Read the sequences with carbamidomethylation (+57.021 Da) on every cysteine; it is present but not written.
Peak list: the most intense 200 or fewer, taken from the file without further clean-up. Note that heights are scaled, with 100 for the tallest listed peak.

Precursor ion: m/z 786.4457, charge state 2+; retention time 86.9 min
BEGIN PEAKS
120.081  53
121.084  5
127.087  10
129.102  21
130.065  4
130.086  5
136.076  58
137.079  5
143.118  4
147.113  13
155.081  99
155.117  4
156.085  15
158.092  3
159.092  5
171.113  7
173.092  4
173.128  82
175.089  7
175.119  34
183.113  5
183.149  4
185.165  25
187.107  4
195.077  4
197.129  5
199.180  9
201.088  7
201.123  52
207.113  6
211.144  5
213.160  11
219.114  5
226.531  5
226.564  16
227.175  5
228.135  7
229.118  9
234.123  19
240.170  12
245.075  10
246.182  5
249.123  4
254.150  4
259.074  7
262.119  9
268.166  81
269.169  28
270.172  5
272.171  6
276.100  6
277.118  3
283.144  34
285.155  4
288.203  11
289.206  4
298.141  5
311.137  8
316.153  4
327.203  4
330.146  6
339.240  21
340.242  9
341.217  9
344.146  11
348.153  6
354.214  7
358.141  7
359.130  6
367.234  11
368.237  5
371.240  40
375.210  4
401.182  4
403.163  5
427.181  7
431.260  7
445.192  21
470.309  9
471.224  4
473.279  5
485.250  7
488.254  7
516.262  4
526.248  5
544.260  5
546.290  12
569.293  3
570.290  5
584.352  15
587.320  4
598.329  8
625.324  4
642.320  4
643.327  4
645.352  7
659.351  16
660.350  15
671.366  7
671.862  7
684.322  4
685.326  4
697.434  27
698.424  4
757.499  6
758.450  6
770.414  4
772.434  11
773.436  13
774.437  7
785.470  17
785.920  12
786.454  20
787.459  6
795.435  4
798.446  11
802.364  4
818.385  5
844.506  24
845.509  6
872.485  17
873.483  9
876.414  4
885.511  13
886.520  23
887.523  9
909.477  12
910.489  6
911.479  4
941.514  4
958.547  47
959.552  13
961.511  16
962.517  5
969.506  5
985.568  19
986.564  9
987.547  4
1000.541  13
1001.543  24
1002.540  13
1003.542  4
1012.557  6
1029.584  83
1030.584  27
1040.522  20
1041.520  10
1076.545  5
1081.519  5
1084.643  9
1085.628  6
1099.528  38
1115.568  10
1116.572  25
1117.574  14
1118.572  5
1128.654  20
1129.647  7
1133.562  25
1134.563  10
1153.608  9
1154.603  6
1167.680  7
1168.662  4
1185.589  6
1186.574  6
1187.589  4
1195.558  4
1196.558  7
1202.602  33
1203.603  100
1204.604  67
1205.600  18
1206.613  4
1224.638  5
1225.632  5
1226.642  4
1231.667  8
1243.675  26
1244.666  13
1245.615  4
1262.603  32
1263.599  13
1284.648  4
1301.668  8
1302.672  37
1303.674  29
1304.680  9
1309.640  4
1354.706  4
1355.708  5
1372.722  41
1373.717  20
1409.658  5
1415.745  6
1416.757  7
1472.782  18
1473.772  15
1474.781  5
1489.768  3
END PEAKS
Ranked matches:
1. LVQM(+15.99)VLNLVDNAVK | 0.90
Elemental formula: C69H122N18O21S; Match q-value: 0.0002; Measured neutral mass: 1570.877 Da
Peak assignments: 185.165 (a(2)); 129.102 (y(1)-H2O); 985.568 (y(9)); 872.485 (y(8)); 147.113 (y(1)); 546.290 (y(5)); 213.160 (b(2)); 341.217 (b(3)); 1084.643 (y(10)); 986.564 (y(9) 13C); 873.483 (y(8) 13C); 1231.667 (y(11)); 671.862 (y(12)-NH3²⁺); 671.366 (y(12)-H2O²⁺); 488.254 (b(4)); 431.260 (y(4)); 645.352 (y(6)); 1167.680 (y(11)-CH4SO); 758.450 (y(7)); 130.086 (y(1)-NH3); 570.290 (b(5)-NH3); 246.182 (y(2)); 471.224 (b(4)-NH3); 587.320 (b(5))
Likely co-fragmented peptide: TVEDVANFLNVPVR, 2+, precursor 786.92. Ions: 175.119 (y(1)); 201.123 (b(2)); 371.240 (y(3)); 445.192 (b(4)); 470.309 (y(4)); 544.260 (b(5)); 584.352 (y(5)); 697.434 (y(6)); 844.506 (y(7)); 876.414 (b(8)); 958.547 (y(8)); 1029.584 (y(9)); 1128.654 (y(10)); 1202.602 (b(11)); 1243.675 (y(11)); 1372.722 (y(12))

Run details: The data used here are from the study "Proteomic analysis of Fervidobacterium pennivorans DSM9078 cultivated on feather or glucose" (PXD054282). Organism: Fervidobacterium pennivorans DSM 9078. Recorded for this sample: strain: DSM 9078; genome: CP003260. Proteins were proteolysed with trypsin. The experiment used Orbitrap Exploris 480 as its mass spectrometer.